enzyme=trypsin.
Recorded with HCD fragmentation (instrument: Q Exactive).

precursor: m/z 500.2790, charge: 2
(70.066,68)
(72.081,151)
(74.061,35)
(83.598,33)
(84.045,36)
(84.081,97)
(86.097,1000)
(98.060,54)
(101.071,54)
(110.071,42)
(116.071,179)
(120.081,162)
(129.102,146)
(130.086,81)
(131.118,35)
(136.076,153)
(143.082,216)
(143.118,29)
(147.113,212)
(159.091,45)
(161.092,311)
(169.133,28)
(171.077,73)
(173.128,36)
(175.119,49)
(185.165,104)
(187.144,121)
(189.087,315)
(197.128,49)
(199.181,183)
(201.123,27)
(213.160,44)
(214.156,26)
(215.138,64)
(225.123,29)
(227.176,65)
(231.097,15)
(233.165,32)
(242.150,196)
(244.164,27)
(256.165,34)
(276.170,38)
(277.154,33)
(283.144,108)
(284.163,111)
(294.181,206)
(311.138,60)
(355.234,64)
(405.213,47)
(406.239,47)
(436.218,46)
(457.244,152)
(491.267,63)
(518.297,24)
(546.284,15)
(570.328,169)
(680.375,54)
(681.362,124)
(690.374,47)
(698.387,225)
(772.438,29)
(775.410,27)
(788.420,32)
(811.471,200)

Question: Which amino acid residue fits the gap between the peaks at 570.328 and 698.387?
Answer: Gap of 128.059 observed, consistent with residue mass 128.059 for glutamine (Q).

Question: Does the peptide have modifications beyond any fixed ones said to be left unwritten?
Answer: No reportable modification.

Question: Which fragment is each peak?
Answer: 147.113 [y1 +K], 294.181 [y2 +F], 457.244 [y3 +Y], 570.328 [y4 +L], 698.387 [y5 +Q], 811.471 [y6 +I], 406.239 [y6 2+], 189.087 [b2 +ST], 129.102 [y1-H2O], 130.086 [y1-NH3], 276.170 [y2-H2O], 277.154 [y2-NH3], 681.362 [y5-NH3], 171.077 [b2-H2O], 284.163 [b3-H2O], 161.092 [a2], 187.144 [int(TI-CO)], 197.128 [int(TI-H2O)], 214.156 [int(IQ-CO)], 215.138 [int(TI)], 242.150 [int(IQ)], 283.144 [int(YF-CO)], 311.138 [int(YF)], 355.234 [int(IQL)], 405.213 [int(QLY)], 518.297 [int(IQLY)], 74.061 [immonium T], 84.045 [immonium Q-NH3], 84.081 [immonium K-NH3], 86.097 [immonium L/I], 101.071 [immonium Q], 120.081 [immonium F], 136.076 [immonium Y]

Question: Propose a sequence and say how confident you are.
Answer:
#1 STIQLYFK [99%]